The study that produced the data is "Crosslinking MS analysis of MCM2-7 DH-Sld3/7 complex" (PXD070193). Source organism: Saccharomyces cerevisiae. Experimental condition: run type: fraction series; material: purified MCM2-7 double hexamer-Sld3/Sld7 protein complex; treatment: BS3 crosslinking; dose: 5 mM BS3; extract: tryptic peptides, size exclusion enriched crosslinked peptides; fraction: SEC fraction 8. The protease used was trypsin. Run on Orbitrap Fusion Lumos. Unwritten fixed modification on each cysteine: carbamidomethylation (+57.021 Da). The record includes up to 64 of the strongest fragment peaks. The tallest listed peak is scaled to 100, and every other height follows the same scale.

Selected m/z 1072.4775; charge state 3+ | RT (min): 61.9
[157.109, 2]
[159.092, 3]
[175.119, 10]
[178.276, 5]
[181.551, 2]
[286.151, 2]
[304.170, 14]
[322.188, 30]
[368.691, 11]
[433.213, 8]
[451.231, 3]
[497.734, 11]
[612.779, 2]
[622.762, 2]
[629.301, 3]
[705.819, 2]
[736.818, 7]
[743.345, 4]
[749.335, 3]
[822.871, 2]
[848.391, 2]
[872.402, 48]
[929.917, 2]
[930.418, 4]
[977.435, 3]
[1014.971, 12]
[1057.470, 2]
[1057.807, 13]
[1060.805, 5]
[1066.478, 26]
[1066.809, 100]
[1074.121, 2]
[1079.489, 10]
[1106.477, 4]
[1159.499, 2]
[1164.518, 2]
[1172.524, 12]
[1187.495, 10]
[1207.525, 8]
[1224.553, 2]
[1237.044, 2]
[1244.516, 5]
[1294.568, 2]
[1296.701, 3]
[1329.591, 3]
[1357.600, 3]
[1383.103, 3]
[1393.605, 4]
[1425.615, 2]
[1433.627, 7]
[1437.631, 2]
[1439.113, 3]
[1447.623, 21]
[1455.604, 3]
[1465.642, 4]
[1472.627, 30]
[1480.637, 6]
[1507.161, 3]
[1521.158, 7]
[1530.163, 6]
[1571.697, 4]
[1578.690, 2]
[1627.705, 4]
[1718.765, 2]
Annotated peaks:
157.109: y1-H2O
159.092: imm. W
175.119: y1
286.151: b2
304.170: y4²⁺
322.188: y2
368.691: y5²⁺
433.213: y6²⁺
451.231: y3
497.734: y7²⁺
612.779: y9²⁺
622.762: b12²⁺
629.301: b6
705.819: y10²⁺
736.818: b14²⁺
743.345: b7
749.335: y11²⁺
822.871: y12²⁺
848.391: y6-NH3
929.917: y14²⁺
930.418: y14²⁺ 13C
977.435: y7-NH3
1014.971: y16²⁺
1066.478: precursor-H2O³⁺
1066.809: precursor-NH3³⁺
1079.489: y17²⁺
1106.477: y8-NH3
1159.499: a11
1172.524: y19²⁺
1187.495: b11
1207.525: y9-NH3
1224.553: y9
1237.044: y20²⁺
1244.516: b12
1329.591: y22²⁺
1357.600: b13
1383.103: b24²⁺
1393.605: y10-NH3
1439.113: b25-NH3²⁺
1447.623: b25²⁺
1455.604: b14-NH3
1465.642: y25²⁺
1472.627: b14
1480.637: y11-NH3
1521.158: b26²⁺
1530.163: y26²⁺
1571.697: b15
1627.705: y12-NH3
1718.765: b16
Best hit: REGNTANEGEEGLDVFSWTEEEEREFR [firm, 99%]
Mods: none
Formula: C135H199N39O53
Calculated mass: 3214.4075 Da
Mass error: +1.0 ppm
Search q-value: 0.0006
Source protein: DNA replication licensing factor MCM2 (MCM2, P29469)
Observed mass: 3214.411 Da
Residues whose order the peaks leave open: G3-T5, G9-E10, T19-E20